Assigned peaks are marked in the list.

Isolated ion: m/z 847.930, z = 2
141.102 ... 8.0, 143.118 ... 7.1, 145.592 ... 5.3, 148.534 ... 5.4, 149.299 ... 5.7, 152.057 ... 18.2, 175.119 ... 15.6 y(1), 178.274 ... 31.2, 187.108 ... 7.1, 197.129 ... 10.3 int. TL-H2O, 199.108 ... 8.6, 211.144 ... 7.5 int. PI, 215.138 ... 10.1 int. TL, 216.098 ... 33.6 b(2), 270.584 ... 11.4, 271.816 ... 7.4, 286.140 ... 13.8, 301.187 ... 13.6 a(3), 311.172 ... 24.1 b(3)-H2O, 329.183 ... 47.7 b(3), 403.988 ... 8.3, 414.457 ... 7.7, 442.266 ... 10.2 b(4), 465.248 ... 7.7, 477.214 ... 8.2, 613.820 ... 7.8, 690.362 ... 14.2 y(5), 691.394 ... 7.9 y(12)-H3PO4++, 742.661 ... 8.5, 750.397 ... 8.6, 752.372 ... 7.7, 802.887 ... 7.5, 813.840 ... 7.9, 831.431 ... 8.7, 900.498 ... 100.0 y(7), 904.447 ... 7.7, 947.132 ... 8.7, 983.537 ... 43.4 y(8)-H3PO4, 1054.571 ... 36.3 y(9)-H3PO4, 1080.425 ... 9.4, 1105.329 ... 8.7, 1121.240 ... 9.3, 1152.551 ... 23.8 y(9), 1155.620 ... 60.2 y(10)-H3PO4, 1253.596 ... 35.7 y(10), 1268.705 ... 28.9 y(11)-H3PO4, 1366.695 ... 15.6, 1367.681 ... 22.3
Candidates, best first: {"NTLLTAT(+79.97)PIELIC(+57.02)R": "99%"}
Order taken from the database: N1-T2, A6-T7, P8-I9, E10-C13

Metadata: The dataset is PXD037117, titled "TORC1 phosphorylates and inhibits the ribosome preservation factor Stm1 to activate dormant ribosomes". The study's record names Saccharomyces cerevisiae and Homo sapiens. The sample: extract: phosphopeptides (Fe(III)-IMAC enrichment). Instrument = Orbitrap Fusion Lumos.